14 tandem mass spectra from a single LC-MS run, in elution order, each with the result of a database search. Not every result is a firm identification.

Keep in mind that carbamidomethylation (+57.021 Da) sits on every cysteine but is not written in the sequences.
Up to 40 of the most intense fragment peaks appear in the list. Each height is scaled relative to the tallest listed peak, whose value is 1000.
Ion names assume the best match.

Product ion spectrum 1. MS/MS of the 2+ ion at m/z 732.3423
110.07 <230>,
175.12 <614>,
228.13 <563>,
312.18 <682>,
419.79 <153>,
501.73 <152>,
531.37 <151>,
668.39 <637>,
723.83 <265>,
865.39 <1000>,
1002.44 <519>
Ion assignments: immonium H at 110.07 | y1 at 175.12 | b2 at 228.13 | y2 at 312.18 | y8++ at 501.73 | p-NH3++ at 723.83 | y7 at 865.39
Peptide matches:
1) LNFSHGTHEEHR	90%
Elemental formula: C62H90N22O20
Precursor error: -0.1 ppm
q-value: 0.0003

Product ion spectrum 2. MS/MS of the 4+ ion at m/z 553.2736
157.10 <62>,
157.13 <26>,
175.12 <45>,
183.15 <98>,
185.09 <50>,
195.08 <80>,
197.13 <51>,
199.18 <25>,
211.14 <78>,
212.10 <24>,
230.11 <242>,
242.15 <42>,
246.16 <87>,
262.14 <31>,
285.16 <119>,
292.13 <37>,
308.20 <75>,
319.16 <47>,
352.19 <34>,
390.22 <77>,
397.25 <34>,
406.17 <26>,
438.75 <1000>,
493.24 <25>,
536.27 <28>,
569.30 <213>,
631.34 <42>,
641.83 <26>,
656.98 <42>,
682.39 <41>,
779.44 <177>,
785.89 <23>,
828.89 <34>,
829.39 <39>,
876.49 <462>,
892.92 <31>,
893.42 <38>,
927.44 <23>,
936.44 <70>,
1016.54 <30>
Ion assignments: b3 at 242.15 | y2 at 262.14 | y3 at 319.16 | y6++ at 352.19 | y11++ at 641.83 | y19+++ at 656.98 | y15++ at 828.89 | y15++ iso1 at 829.39 | y17++ at 892.92 | y17++ iso1 at 893.42 | y18-H2O++ at 927.44 | y18++ at 936.44 | y9 at 1016.54
Peptide matches:
1) AAVPSGASTGEHEAIELRDGDK	90%
Elemental formula: C91H148N28O36
Precursor error: +1.9 ppm
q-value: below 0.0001
Taxon: Myxococcus xanthus
Apparently also in the isolation window: TQPPLPPEAR, 2+, precursor 553.30. Ions: y1 at 175.12 | b2 at 230.11 | y2 at 246.16 | y5 at 569.30 | y6 at 682.39 | y7 at 779.44 | y8 at 876.49

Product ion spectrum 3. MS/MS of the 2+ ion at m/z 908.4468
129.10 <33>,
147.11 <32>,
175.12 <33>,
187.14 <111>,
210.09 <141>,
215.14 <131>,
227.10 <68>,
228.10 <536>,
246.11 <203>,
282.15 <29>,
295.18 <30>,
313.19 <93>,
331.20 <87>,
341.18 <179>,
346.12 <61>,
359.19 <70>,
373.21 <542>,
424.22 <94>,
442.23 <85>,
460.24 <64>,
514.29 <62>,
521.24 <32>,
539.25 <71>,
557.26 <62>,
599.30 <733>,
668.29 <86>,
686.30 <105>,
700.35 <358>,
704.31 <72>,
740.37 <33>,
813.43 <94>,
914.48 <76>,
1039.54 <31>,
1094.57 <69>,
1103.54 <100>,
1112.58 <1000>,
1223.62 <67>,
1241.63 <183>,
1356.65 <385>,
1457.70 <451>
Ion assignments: y1-H2O at 129.10 | y1 at 147.11 | internal-TL-CO at 187.14 | internal-TL at 215.14 | internal-EP at 227.10 | b3-H2O at 228.10 | b3 at 246.11 | a4 at 331.20 | b4-H2O at 341.18 | internal-TDE at 346.12 | b4 at 359.19 | y3 at 373.21 | b5-H2O at 442.23 | b5 at 460.24 | internal-PTTLT at 514.29 | b6-H2O at 557.26 | y5 at 599.30 | b7-H2O at 686.30 | y6 at 700.35 | b7 at 704.31 | y7 at 813.43 | y8 at 914.48 | y10-H2O at 1094.57 | y10 at 1112.58 | y11-H2O at 1223.62 | y11 at 1241.63 | y12 at 1356.65 | y13 at 1457.70
Peptide matches:
1) GSTLTDEPTTLTPEPEK	99%
Elemental formula: C77H126N18O32
Precursor error: +0.3 ppm
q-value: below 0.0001
Taxon: Myxococcus xanthus

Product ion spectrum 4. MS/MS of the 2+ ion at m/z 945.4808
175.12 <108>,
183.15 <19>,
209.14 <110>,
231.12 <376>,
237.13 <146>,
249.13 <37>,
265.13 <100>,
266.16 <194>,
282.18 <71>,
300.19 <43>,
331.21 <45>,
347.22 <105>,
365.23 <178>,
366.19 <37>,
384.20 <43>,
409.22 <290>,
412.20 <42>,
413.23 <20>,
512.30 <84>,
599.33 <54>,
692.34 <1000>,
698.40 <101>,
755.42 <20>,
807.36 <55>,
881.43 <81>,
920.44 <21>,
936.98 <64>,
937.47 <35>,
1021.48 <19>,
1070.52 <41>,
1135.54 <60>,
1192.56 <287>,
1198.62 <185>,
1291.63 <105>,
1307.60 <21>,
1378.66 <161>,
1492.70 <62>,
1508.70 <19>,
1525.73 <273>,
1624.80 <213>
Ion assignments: y1 at 175.12 | internal-HV-CO at 209.14 | internal-HV at 237.13 | b2-NH3 at 249.13 | b2 at 266.16 | b3-H2O at 347.22 | b3 at 365.23 | internal-HVF at 384.20 | y3 at 409.22 | b4 at 512.30 | b5 at 599.33 | y6 at 692.34 | b6 at 698.40 | b7 at 755.42 | y7 at 807.36 | y16++ at 881.43 | y8 at 920.44 | y10 at 1135.54 | y11 at 1192.56 | b11 at 1198.62 | y12 at 1291.63 | y13 at 1378.66 | y14-NH3 at 1508.70 | y14 at 1525.73 | y15 at 1624.80
Peptide matches:
1) KHVFSVGNTLDPADAYR	99%
Elemental formula: C84H128N24O26
Precursor error: +2.1 ppm
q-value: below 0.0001
Taxon: Myxococcus xanthus

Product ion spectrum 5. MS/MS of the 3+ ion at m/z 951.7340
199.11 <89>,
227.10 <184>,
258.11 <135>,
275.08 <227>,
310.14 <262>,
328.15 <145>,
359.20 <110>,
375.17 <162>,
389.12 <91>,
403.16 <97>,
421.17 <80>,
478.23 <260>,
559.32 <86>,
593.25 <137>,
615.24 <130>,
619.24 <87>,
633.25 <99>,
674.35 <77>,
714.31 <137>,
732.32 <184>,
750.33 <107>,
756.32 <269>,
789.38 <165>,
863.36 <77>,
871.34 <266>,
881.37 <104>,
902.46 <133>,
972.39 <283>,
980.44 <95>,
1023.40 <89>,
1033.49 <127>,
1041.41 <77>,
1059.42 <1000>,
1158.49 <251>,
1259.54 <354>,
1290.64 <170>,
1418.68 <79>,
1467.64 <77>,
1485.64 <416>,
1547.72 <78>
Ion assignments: internal-PE-CO at 199.11 | internal-PE at 227.10 | b3 at 258.11 | internal-NC at 275.08 | internal-PET-H2O at 310.14 | internal-PET at 328.15 | internal-NCN at 389.12 | b4-H2O at 403.16 | b4 at 421.17 | y4 at 478.23 | y5 at 593.25 | b6-H2O at 633.25 | b7-H2O at 732.32 | b7 at 750.33 | y6 at 756.32 | b8-H2O at 863.36 | y7 at 871.34 | b8 at 881.37 | y8 at 972.39 | b9 at 980.44 | y9-H2O at 1041.41 | y9 at 1059.42 | y10 at 1158.49 | y11 at 1259.54 | y13-H2O at 1467.64 | y13 at 1485.64
Peptide matches:
1) EAGYETVMVNCNPETVSTDYDTSDR	99%
Elemental formula: C116H177N31O49S2
Precursor error: +1.7 ppm
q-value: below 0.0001
Taxon: Myxococcus xanthus

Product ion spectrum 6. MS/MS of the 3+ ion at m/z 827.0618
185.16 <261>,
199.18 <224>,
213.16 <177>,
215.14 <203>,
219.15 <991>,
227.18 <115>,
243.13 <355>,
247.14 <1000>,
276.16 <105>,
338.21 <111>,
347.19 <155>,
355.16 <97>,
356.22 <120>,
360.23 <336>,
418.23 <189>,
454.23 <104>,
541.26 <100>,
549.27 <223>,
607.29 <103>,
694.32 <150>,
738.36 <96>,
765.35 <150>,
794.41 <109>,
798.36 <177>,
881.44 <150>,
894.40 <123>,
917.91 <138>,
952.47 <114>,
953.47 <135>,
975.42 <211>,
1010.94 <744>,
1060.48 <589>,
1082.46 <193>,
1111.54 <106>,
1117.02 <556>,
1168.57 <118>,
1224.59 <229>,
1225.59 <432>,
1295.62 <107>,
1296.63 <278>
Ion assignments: internal-VI-CO at 185.16 | internal-LI-CO at 199.18 | internal-VI at 213.16 | a2 at 219.15 | internal-LI at 227.18 | b2 at 247.14 | y2 at 276.16 | y3 at 347.19 | b3 at 360.23 | y4 at 418.23 | y5 at 549.27 | y13++ at 738.36 | y16++ at 917.91 | y17++ at 975.42 | y18++ at 1010.94 | y19++ at 1060.48 | y20++ at 1117.02
Peptide matches:
1) FVIVADDEDRENEGDLIMAAEK	90%
Elemental formula: C105H167N27O40S
Precursor error: +2.1 ppm
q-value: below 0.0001
Taxon: Myxococcus xanthus

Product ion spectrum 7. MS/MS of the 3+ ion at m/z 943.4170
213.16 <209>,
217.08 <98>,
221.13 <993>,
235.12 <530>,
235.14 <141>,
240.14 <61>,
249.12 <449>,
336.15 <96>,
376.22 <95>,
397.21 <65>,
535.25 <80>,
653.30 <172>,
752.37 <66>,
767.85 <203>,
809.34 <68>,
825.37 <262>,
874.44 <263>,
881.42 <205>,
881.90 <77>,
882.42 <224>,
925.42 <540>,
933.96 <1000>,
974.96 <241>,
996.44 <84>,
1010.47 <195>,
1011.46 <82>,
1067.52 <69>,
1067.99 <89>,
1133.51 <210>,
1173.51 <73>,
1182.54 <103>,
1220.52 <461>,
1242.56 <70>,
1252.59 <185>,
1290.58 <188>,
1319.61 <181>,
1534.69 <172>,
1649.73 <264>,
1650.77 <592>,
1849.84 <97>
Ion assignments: y6 at 809.34 | b9 at 882.42 | b19++ at 1010.47 | b10-H2O at 1011.46 | y21-H2O++ at 1220.52
Peptide matches:
1) ADAIHPGYGFLSENAEFAEVCENCK	60%
2) something else	40%

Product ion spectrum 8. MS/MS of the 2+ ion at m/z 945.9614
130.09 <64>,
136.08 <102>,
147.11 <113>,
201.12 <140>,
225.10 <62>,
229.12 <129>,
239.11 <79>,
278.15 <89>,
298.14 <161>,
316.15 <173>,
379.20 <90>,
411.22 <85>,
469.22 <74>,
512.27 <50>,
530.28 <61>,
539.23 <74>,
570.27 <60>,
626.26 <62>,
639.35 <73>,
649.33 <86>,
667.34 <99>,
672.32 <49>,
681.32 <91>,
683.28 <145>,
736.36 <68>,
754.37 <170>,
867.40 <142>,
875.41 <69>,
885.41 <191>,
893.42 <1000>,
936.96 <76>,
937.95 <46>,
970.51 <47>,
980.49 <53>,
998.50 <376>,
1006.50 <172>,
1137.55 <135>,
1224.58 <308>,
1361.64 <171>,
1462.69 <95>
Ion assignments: y1-NH3 at 130.09 | y1 at 147.11 | a2 at 201.12 | internal-HS at 225.10 | b2 at 229.12 | internal-TH at 239.11 | y2 at 278.15 | b3-H2O at 298.14 | b3 at 316.15 | y3 at 379.20 | b4-H2O at 411.22 | internal-HSMI at 469.22 | b5-H2O at 512.27 | b5 at 530.28 | y4 at 539.23 | y5 at 626.26 | b6-H2O at 649.33 | b6 at 667.34 | y12-H2O++ at 672.32 | y12++ at 681.32 | y6 at 683.28 | b7-H2O at 736.36 | b7 at 754.37 | b8-H2O at 867.40 | y8-H2O at 875.41 | b8 at 885.41 | y8 at 893.42 | p-H2O++ at 936.96 | b9-H2O at 980.49 | b9 at 998.50 | y9 at 1006.50 | y10 at 1137.55 | y11 at 1224.58 | y12 at 1361.64 | y13 at 1462.69
Peptide matches:
1) DLSLTHSMIPLGSCTMK	99%
Elemental formula: C79H135N21O26S3
Precursor error: +1.8 ppm
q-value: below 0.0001
Taxon: Myxococcus xanthus

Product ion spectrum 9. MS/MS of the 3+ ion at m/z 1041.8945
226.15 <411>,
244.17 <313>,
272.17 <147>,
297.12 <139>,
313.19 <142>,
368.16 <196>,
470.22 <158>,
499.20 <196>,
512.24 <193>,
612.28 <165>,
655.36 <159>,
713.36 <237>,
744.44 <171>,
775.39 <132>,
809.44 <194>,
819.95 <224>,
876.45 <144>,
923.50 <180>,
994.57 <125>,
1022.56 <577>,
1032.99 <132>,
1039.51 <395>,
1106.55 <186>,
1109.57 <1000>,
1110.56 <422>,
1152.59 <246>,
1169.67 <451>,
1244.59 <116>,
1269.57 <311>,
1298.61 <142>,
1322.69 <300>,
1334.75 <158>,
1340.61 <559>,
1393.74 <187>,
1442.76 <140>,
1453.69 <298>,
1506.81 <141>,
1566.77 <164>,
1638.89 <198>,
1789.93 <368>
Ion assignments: y2-H2O at 226.15 | y2 at 244.17 | internal-SPK at 313.19 | b7 at 713.36 | y8 at 775.39 | b16++ at 809.44 | y9 at 876.45 | b9 at 923.50 | a10 at 994.57 | b10 at 1022.56 | y10 at 1039.51 | y11 at 1152.59 | y13 at 1322.69 | b13 at 1334.75 | y14 at 1393.74 | y15 at 1506.81 | y18 at 1789.93
Peptide matches:
1) RGAETPTPLVSPKPADLAGLIYTSGTTGQPK	90%
Elemental formula: C138H227N37O45
Precursor error: +0.2 ppm
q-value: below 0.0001
Taxon: Myxococcus xanthus
Apparently also in the isolation window: GTGVEPVGTDPGTGLPLYVPR, 2+, precursor 1041.55. Ions: y2 at 272.17 | y6 at 744.44 | y11 at 1169.67 | y14 at 1442.76 | y16 at 1638.89

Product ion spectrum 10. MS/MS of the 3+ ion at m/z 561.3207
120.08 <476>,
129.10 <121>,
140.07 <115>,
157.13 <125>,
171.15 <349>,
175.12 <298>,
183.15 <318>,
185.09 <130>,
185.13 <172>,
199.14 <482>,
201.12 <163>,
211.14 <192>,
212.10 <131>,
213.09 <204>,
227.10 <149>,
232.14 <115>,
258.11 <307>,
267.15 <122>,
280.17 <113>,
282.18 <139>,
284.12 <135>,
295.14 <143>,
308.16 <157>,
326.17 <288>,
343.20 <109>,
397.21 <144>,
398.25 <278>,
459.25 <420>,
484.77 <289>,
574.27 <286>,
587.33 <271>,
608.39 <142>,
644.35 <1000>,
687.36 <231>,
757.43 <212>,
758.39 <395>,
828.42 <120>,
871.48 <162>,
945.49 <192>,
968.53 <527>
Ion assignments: a2 at 171.15 | y1 at 175.12 | b2 at 199.14 | internal-PGG at 212.10 | y2 at 232.14 | y6 at 587.33 | y7 at 644.35 | y8 at 757.43 | y10 at 945.49
Peptide matches:
1) VVLPGGTIGMLGGGQLGR	90%
Elemental formula: C73H128N22O21S
Precursor error: +3.4 ppm
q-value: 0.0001
Taxon: Myxococcus xanthus
Apparently also in the isolation window: ETLAADIPLAIDHFR, 3+, precursor 561.30. Ions: y3 at 459.25 | y4 at 574.27 | y5 at 687.36 | y6 at 758.39 | y7 at 871.48 | y8 at 968.53

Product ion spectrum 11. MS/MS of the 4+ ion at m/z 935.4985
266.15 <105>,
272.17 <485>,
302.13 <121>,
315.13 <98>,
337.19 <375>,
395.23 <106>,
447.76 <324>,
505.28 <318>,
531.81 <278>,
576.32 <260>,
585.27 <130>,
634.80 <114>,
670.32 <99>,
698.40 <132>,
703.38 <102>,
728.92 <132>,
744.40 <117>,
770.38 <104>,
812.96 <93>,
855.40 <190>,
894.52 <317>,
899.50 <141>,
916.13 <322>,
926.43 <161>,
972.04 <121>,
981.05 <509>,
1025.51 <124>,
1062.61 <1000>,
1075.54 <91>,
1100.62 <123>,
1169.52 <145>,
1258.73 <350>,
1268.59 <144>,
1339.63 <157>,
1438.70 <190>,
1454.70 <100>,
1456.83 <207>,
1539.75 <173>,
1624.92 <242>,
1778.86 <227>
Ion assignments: internal-APP at 266.15 | internal-AQD at 315.13 | internal-PAAP at 337.19 | internal-PTPV at 395.23 | y8++ at 447.76 | internal-PAAPPA at 505.28 | y10++ at 531.81 | b11++ at 585.27 | b12++ at 634.80 | b13++ at 670.32 | y6 at 698.40 | y14++ at 728.92 | b15++ at 770.38 | y16++ at 812.96 | b8 at 855.40 | y8 at 894.52 | b9 at 926.43 | y20-H2O++ at 972.04 | y20++ at 981.05 | y10 at 1062.61 | y23++ at 1100.62 | b11 at 1169.52 | y12 at 1258.73 | b12 at 1268.59 | b13 at 1339.63 | b14 at 1438.70 | y14 at 1456.83 | b15 at 1539.75 | y16 at 1624.92 | b18 at 1778.86
Peptide matches:
1) GFHDVDALAQDVAVTPAAPPAAPAPTPVPAPVLGQPQR	85%
2) something else	15%
Elemental formula: C169H264N46O50
Precursor error: +3.2 ppm
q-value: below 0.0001
Taxon: Myxococcus xanthus

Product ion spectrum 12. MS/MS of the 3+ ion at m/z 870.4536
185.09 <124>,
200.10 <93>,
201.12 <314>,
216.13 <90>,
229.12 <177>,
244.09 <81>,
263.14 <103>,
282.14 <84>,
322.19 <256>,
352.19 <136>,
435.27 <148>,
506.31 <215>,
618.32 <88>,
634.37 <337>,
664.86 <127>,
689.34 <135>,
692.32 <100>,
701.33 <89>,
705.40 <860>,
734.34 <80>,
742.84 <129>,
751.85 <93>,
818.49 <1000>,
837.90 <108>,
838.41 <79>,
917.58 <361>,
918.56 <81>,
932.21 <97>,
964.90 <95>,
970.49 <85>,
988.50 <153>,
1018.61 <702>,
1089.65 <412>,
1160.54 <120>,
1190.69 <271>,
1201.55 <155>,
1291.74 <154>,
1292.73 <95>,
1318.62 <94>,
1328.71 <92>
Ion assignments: internal-AQ at 200.10 | a2 at 201.12 | internal-SK at 216.13 | b2 at 229.12 | internal-AGD at 244.09 | b3-H2O at 282.14 | y2 at 322.19 | b7++ at 352.19 | y3 at 435.27 | y4 at 506.31 | y5 at 634.37 | b15-H2O++ at 701.33 | y6 at 705.40 | b16-H2O++ at 751.85 | y7 at 818.49 | b18-H2O++ at 837.90 | b10-H2O at 970.49 | b10 at 988.50 | y9 at 1018.61 | y10 at 1089.65 | b12 at 1160.54 | y11 at 1190.69 | y12 at 1291.74 | b14 at 1318.62
Peptide matches:
1) EVASKTSDVAGDGTTTATVLAQAIFR	99%
Elemental formula: C111H185N31O41
Precursor error: +1.7 ppm
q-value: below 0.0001
Taxon: Myxococcus xanthus

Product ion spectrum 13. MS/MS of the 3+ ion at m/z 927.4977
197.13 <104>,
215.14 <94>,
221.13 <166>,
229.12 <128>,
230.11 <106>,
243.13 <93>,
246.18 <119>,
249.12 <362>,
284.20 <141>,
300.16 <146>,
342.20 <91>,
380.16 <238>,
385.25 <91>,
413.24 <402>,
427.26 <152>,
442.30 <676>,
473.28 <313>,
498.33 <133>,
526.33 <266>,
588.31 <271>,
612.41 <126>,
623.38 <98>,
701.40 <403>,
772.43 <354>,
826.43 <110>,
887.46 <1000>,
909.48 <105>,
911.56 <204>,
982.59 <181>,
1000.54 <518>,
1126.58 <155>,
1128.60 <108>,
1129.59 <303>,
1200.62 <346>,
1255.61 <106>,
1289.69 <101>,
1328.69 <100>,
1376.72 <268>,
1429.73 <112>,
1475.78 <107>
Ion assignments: internal-TL-H2O at 197.13 | internal-TL at 215.14 | internal-VE at 229.12 | internal-TQ at 230.11 | internal-EL at 243.13 | b3 at 284.20 | internal-AVE at 300.16 | internal-VEL at 342.20 | a4 at 385.25 | b4 at 413.24 | y4 at 473.28 | a5 at 498.33 | b5 at 526.33 | y5 at 588.31 | b6 at 623.38 | y6 at 701.40 | y7 at 772.43 | y8 at 887.46 | y9 at 1000.54 | y10 at 1129.59 | y11 at 1200.62 | y12 at 1328.69 | y13 at 1429.73
Peptide matches:
1) LAVELPIGSTLQETQAELDALDAQVR	99%
Elemental formula: C120H202N32O43
Precursor error: +3.9 ppm
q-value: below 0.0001
Taxon: Myxococcus xanthus

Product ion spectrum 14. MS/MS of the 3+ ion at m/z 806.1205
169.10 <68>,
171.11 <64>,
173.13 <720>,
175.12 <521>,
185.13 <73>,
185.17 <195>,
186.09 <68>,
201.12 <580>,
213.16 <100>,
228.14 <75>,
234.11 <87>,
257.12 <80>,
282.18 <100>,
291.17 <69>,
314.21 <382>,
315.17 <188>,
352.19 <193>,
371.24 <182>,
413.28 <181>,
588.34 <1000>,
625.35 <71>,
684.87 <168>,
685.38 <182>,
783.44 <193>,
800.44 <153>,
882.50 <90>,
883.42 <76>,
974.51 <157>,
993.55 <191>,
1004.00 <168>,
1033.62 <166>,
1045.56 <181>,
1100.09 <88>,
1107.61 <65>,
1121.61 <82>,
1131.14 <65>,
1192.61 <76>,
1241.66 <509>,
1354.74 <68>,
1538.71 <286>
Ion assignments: internal-VA at 171.11 | a2 at 173.13 | y1 at 175.12 | internal-AL at 185.13 | b2 at 201.12 | internal-LN at 228.14 | b3 at 315.17 | y3 at 371.24 | y9++ at 588.34 | y6-NH3 at 783.44 | y6 at 800.44 | b8 at 882.50 | y16-NH3++ at 993.55 | y8-NH3 at 1045.56 | y18-NH3++ at 1100.09 | b19++ at 1121.61 | b11 at 1241.66 | b12 at 1354.74
Peptide matches:
1) SLNVALRQMLDLYVCLRPVR	90%
Elemental formula: C106H182N32O28S2
Precursor error: +6.4 ppm
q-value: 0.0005
Taxon: Myxococcus xanthus
Apparently also in the isolation window: SIIVLGAGAVGCEFASVFNHVGSK, 3+, precursor 807.09. Ions: y3 at 291.17 | b3 at 314.21 | b4 at 413.28 | y9 at 974.51 | y11 at 1192.61 | y14 at 1538.71

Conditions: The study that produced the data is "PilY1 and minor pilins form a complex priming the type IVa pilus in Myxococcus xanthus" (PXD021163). Origin (species): Myxococcus xanthus DK 1622. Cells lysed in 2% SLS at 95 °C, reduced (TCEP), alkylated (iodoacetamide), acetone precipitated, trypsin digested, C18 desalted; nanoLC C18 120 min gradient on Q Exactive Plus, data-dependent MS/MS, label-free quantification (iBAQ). Experimental condition: strain: DK1622 derivative. The digesting enzyme was trypsin.